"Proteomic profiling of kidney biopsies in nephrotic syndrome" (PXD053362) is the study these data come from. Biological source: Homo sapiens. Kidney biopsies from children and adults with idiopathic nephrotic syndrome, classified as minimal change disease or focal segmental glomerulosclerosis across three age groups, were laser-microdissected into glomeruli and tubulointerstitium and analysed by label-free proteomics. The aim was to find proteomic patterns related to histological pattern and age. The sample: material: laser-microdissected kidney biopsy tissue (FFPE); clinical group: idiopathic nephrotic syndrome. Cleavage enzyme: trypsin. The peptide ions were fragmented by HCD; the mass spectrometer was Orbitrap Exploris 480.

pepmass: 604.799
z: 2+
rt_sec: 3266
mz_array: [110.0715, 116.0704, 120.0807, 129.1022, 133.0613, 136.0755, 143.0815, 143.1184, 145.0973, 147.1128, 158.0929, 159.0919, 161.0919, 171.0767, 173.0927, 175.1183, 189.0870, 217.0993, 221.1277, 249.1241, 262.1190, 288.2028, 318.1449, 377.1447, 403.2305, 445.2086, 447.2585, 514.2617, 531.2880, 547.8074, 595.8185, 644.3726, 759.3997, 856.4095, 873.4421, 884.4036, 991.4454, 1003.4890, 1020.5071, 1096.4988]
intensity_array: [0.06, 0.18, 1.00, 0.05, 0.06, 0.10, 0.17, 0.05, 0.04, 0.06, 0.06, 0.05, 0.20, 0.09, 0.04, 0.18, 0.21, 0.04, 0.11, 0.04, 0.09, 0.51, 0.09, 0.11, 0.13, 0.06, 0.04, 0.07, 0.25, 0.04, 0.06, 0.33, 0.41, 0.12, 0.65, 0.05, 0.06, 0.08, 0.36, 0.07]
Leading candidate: STFNDLQDLR
Match confidence: 0.99
Modified residues: none
Theoretical neutral mass: 1207.5833 Da
Matched intensity: 80%
Cleavages seen: 8 of 9
Precursor neutral mass: 1207.583 Da
Order not shown by the fragments: S1-T2
Peak annotations: {"immonium F": 120.0807, "y(1)-NH3": 158.0929, "a(2)": 161.0919, "b(2)-H2O": 171.0767, "y(1)": 175.1183, "b(2)": 189.0870, "int TF-CO": 221.1277, "int TF": 249.1241, "int FN": 262.1190, "y(2)": 288.2028, "b(3)-H2O": 318.1449, "int FND": 377.1447, "y(3)": 403.2305, "y(4)-NH3": 514.2617, "y(4)": 531.2880, "y(5)": 644.3726, "y(6)": 759.3997, "y(7)-NH3": 856.4095, "y(7)": 873.4421, "y(8)-NH3": 1003.4890, "y(8)": 1020.5071}